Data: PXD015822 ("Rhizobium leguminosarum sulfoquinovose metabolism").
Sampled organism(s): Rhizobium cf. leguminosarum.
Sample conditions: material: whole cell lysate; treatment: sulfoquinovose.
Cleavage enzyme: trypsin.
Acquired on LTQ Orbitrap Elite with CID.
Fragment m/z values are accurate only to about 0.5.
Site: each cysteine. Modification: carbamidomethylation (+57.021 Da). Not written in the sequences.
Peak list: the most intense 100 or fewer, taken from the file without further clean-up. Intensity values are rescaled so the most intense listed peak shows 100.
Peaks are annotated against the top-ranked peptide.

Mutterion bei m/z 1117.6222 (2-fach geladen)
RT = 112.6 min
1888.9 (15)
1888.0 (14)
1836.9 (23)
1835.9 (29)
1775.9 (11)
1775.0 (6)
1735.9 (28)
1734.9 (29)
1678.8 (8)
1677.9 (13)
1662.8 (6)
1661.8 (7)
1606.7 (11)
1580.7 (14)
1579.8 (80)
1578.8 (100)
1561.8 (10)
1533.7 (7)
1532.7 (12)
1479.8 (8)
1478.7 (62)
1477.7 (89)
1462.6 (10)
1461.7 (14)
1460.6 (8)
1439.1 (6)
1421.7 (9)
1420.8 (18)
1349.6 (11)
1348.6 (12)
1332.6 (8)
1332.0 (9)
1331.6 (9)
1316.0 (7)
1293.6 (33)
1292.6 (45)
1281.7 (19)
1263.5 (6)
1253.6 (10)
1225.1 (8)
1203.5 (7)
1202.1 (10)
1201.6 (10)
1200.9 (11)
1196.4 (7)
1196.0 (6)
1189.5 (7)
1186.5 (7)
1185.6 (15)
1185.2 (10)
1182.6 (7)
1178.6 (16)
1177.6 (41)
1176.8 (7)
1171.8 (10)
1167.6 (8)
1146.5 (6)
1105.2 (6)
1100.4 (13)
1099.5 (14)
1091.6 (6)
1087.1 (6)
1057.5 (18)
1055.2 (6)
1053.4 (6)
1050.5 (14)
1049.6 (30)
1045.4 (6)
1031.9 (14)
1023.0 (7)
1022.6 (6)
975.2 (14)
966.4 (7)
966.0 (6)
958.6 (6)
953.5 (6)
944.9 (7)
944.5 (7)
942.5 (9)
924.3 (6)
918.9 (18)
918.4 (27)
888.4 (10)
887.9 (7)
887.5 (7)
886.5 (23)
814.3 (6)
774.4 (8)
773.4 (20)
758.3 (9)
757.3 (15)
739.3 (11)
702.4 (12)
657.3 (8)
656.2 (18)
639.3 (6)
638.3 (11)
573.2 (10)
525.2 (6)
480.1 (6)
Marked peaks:
mz,ion
573.2,y_5
702.4,y_6 +E
773.4,y_7 +A
886.5,y_8 +L
1049.6,y_9 +Y
1177.6,y_11 +GA
1292.6,y_12 +D
1420.8,y_13 +Q
1477.7,y_14 +G
1578.8,y_15 +T
1677.9,y_16 +V
1734.9,y_17 +G
1835.9,y_18 +T
918.4,y_18++
975.2,y_19++ +I
656.2,b_7
757.3,b_8 +T
814.3,b_9 +G
942.5,b_10 +Q
1057.5,b_11 +D
1185.6,b_13 +GA
1348.6,b_14 +Y
1461.7,b_15 +L
1532.7,b_16 +A
1661.8,b_17 +E
1775.0,b_18 +L
1888.0,b_19 +L
1561.8,y_15-NH3
966.0,y_19-H2O++
1167.6,b_13-H2O
1331.6,b_14-NH3
739.3,b_8-H2O or y_14++
657.3,b_7 iso1
758.3,b_8 iso1
774.4,y_7 iso1
887.5,y_8 iso1
1050.5,y_9 iso1
1178.6,y_11 iso1
1186.5,b_13 iso1
1293.6,y_12 iso1
1349.6,b_14 iso1
1421.7,y_13 iso1
1462.6,b_15 iso1
1478.7,y_14 iso1
1533.7,b_16 iso1
1579.8,y_15 iso1
1662.8,b_17 iso1
1678.8,y_16 iso1
1735.9,y_17 iso1
1836.9,y_18 iso1
1888.9,b_19 iso1
Best hit: TALITGVTGQDGAYLAELLLSK
Match confidence: 90%
Other contenders: nothing close
Elemental formula: C100H168N24O33
Precursor mass error: +4.2 ppm
Intensity explained: 72%
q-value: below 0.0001